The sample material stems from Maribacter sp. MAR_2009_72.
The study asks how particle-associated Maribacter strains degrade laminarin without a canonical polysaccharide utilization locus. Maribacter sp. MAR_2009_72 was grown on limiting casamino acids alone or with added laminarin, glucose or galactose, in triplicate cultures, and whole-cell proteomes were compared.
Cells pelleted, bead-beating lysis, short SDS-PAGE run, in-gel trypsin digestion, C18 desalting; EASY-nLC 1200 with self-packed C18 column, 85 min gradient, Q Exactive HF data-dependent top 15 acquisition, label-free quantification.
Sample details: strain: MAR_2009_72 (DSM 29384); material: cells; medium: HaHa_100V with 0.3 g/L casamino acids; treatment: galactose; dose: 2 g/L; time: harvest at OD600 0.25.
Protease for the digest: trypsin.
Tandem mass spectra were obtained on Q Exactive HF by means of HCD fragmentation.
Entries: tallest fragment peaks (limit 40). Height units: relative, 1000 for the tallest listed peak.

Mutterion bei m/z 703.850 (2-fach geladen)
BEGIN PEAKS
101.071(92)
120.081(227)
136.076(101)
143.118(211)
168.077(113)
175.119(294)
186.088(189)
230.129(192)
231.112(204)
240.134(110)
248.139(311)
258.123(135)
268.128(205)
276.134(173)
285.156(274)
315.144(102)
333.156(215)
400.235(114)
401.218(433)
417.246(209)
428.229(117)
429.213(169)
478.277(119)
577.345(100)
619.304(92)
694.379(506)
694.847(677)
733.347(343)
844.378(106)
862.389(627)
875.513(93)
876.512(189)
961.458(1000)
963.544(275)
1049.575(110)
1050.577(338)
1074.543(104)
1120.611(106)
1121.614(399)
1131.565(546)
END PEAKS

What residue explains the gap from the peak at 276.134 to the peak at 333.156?
The match is glycine (G): gap 57.022, residue mass 57.021.

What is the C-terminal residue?
The residue is arginine (R).

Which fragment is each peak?
y8 (961.46); prec-H2O++ (694.85); y7 (862.39); y10 (1131.57); y6 (733.35); a2 (248.14); y1 (175.12); immonium F (120.08); b3 (333.16); y3 (417.25); b2 (276.13); b4-NH3 (429.21); b2-H2O (258.12); b4-H2O (428.23); y7-H2O (844.38); y9 (1074.54); b3-H2O (315.14); y5 (619.30); a1 (101.07)

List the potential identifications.
QFGIVENSDLER
P(correct): 99%
Likely co-fragmented peptide: QGVASSGQIVFGVR (2+), giving b2 (186.09); b3 (285.16); y4 (478.28); y5 (577.35); y8 (875.51); y10 (1049.58); y11 (1120.61)